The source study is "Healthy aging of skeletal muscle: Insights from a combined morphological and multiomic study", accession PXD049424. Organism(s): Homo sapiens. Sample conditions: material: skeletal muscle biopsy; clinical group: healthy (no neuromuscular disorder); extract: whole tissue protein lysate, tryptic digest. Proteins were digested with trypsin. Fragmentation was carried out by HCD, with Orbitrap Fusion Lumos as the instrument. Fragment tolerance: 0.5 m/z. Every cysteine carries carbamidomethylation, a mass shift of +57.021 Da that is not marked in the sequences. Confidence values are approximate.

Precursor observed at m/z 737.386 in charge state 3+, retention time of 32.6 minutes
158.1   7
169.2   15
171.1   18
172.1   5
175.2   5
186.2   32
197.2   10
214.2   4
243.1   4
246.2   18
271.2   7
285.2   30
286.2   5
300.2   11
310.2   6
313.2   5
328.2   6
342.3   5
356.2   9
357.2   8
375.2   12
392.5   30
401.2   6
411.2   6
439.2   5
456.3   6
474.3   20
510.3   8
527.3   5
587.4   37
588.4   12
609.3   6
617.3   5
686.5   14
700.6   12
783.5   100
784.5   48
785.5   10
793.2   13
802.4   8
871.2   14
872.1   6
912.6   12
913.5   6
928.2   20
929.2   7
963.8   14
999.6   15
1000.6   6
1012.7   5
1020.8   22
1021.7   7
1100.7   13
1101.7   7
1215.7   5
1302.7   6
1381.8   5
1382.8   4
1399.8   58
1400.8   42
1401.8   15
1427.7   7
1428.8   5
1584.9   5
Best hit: AVNANGVGKPSDTSEPVLVEAR
Probability correct: 99%
Mods: none | Calculated monoisotopic mass: 2209.1339 Da | Bonds covered: 20 of 21 | Source protein: Myomesin-2 (MYOM2, P54296) | Taxon: Homo sapiens | Observed mass: 2209.136 Da
Marked peaks: 783.5 -> y7, 1399.8 -> y13, 784.5 -> y7 isotope, 1400.8 -> y13 isotope, 587.4 -> y5, 285.2 -> b3, 392.5 -> y7^2+, 1020.8 -> y20^2+, 928.2 -> y18^2+, 474.3 -> y4, 246.2 -> y2, 171.1 -> b2, 999.6 -> y9, 686.5 -> y6, 963.8 -> y19^2+, 871.2 -> y17^2+, 1100.7 -> y10, 793.2 -> y15^2+, 700.6 -> y13^2+, 912.6 -> y8, 375.2 -> y3, 588.4 -> y5 isotope, 356.2 -> b4, 510.3 -> b6-NH3 or y14^3+, 158.1 -> y1-NH3, 1101.7 -> y10 isotope, 1427.7 -> b15, 1000.6 -> y9 isotope, 913.5 -> y8 isotope, 328.2 -> a4, 609.3 -> b7-NH3, 1302.7 -> y12, 456.3 -> y4-H2O, 1215.7 -> y11, 527.3 -> b6, 1381.8 -> y13-H2O, 342.3 -> b8^2+, 175.2 -> y1, 1428.8 -> b15 isotope, 1584.9 -> y15, 1382.8 -> y13-H2O isotope